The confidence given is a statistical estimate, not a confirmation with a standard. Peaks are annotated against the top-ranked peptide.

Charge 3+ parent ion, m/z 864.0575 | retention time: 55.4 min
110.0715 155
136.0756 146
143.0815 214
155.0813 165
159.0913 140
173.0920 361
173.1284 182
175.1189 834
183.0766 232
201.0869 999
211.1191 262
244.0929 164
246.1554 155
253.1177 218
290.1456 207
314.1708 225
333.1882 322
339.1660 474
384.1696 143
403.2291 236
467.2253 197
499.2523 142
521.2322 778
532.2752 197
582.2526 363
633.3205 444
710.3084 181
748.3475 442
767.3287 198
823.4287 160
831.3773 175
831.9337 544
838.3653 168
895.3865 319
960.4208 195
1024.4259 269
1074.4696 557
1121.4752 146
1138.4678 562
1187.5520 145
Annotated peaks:
m/z 175.12: y1
m/z 290.15: y2
m/z 403.23: y3
m/z 532.28: y4
m/z 633.32: y5
m/z 748.35: y6
m/z 895.39: y7
m/z 1024.43: y8
m/z 1138.47: y9
m/z 201.09: b2
m/z 314.17: b3
m/z 960.42: y8-64
m/z 1074.47: y9-64
m/z 1187.55: y10-64
m/z 183.08: b2-18
m/z 173.09: a2
m/z 155.08: int. GP
m/z 244.09: int. QD
m/z 339.17: int. PSGP
m/z 467.23: int. PSGPQ
m/z 582.25: int. PSGPQD
What it could be:
* EALPSGPQDQGATSINEM[Oxidation]DTELDR - 90%
Theoretical neutral mass: 2589.1501 Da | Precursor mass error: +0.2 ppm | Share of listed intensity explained: 63% | Backbone bonds with an ion: 11 of 23 | Neutral mass: 2589.151 Da | Order taken from the database: E1-A2, P4-I15

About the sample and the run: Source species: Drosophila melanogaster. Digested with trypsin. Mass spectrometer Q Exactive, fragmentation HCD.